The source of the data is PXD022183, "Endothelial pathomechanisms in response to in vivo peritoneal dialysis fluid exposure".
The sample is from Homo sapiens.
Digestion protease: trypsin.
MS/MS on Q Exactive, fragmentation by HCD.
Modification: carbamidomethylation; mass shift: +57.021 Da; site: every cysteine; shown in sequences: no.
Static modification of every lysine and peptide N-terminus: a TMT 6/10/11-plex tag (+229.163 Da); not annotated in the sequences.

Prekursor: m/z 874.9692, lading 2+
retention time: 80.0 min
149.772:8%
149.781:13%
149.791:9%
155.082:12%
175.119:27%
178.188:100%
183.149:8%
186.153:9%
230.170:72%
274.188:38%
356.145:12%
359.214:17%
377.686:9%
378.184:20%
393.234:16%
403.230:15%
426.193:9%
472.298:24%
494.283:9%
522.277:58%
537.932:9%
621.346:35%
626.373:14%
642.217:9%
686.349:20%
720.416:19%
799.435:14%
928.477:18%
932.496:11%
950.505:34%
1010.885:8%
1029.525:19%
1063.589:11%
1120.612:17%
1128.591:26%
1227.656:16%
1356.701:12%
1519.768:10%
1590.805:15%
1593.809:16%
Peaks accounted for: {"155.082": "int GP", "175.119": "y(1)", "230.170": "intact tag", "274.188": "y(2)", "356.145": "int PEE", "393.234": "b(1)", "403.230": "y(3)", "494.283": "a(2)", "522.277": "b(2)", "621.346": "b(3)", "686.349": "y(6)", "720.416": "b(4)", "799.435": "y(7)", "928.477": "y(8)", "932.496": "b(6)-H2O", "950.505": "b(6)", "1029.525": "y(9)", "1063.589": "b(7)", "1120.612": "b(8)", "1128.591": "y(10)", "1227.656": "y(11)", "1356.701": "y(12)"}
Rank 1: YEVVTELGPEEVR (very strong, 99%)
Modified residues: only the fixed ones | Elemental formula: C75[13C]4H126N17[15N]O26 | Monoisotopic mass: 1747.9195 Da | Error: +2.5 ppm | Share of listed intensity explained: 62% | Cleavages seen: 11 of 12 | Source protein: Phospholipase DDHD1 (DDHD1, Q8NEL9) | Species: Homo sapiens | Measured neutral mass: 1747.924 Da | Stretches of unproven order: P9-E10